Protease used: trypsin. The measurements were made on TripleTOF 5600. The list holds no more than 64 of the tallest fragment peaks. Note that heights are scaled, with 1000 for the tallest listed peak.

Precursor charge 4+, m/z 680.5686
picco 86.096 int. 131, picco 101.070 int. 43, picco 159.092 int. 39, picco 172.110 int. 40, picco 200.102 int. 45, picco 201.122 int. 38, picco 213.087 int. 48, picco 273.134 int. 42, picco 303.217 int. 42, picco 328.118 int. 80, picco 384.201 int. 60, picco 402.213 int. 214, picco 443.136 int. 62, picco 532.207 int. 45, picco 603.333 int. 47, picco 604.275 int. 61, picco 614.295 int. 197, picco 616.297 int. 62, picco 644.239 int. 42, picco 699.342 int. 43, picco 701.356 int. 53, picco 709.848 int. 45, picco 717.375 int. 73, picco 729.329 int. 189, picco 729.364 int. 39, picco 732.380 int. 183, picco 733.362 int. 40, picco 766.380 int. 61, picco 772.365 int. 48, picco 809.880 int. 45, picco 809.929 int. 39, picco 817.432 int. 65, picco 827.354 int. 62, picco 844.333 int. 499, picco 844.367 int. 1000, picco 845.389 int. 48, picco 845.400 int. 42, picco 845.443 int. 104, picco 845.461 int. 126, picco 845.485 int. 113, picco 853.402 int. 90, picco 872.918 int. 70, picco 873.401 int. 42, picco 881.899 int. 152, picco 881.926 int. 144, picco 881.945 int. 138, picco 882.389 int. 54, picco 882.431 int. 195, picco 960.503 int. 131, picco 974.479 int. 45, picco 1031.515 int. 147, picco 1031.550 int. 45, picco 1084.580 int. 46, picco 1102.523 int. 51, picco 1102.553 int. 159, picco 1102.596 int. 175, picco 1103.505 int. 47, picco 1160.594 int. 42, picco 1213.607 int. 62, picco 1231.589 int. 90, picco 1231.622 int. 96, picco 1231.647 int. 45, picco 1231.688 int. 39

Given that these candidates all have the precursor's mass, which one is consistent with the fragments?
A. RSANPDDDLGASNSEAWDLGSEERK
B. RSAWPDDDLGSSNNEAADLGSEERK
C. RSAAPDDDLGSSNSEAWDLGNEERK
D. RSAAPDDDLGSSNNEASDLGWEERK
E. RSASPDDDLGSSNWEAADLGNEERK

Select E (RSASPDDDLGSSNWEAADLGNEERK). Series b and y, matched ions: 1 for A, 1 for B, 2 for C, 2 for D and 13 for E.

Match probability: 99%
Identified fragments: 303.22 y2 | 845.44 y7 | 1031.52 y9 | 1102.55 y10 | 1231.59 y11 | 616.30 y11^2 | 809.88 y14^2 | 853.40 y15^2 | 881.90 y16^2 | 402.21 b4 | 614.30 b6 | 729.33 b7 | 844.33 b8 | 873.40 y16-NH3^2 | 384.20 b4-H2O | 328.12 int PDD | 86.10 Imm-L/I | 159.09 Imm-W